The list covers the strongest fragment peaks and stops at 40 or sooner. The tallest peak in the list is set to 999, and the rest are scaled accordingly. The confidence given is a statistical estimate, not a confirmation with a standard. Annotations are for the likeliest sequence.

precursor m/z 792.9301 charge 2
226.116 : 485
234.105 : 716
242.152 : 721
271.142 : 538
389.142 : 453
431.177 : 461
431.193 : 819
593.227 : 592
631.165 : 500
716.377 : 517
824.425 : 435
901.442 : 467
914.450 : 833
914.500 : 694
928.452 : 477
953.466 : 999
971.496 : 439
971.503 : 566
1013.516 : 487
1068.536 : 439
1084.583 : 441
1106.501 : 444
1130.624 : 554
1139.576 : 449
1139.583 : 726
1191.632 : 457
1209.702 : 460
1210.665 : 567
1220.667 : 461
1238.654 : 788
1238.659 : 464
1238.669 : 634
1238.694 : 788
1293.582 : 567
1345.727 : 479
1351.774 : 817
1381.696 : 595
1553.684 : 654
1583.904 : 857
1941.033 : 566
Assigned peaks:
  234.11 y2
  242.15 b3
  824.43 b9
  971.50 b10
  1068.54 b11
  1139.58 b12
  1238.65 b13
  1351.77 b14
  953.47 b10-H2O
  1220.67 b13-H2O
  1210.67 a13
Proposed sequence: GALTSGVHTFPAVLQS
Probability correct: 0.90
Not ruled out: none in contention
PTMs: none | Elemental formula: C71H113N19O22 | Bond coverage: 7 of 15 | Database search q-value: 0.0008 | Observed mass: 1583.846 Da | Order taken from the database: G1-L3, T4-T9, Q15-S16

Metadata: The sample originates from Homo sapiens. Experimental condition: run type: fraction series; strain: IHW09075; material: HLA-homozygous B lymphoblastoid cells; medium: RPMI with 15% fetal bovine serum and sodium pyruvate; extract: HLA-DQ-bound peptides (SPVL3 antibody affinity eluate); fraction: RP-HPLC fraction 22. Measurement was carried out with no protease digestion. Instrument for these spectra: TripleTOF 5600.